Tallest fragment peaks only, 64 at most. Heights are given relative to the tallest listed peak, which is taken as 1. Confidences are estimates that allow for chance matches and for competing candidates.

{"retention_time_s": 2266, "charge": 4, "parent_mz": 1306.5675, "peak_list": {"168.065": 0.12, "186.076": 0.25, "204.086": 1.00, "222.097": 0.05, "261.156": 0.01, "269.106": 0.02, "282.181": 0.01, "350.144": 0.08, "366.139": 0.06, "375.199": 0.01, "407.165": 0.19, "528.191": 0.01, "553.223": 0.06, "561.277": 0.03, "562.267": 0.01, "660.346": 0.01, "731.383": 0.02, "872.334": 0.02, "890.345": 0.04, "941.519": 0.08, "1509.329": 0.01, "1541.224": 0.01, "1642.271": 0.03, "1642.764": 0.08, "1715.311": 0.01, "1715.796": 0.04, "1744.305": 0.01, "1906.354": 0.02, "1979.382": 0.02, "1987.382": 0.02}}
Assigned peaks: none made
Top hit: no peptide assigned

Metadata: Digestion was done with trypsin. Fragmentation | HCD.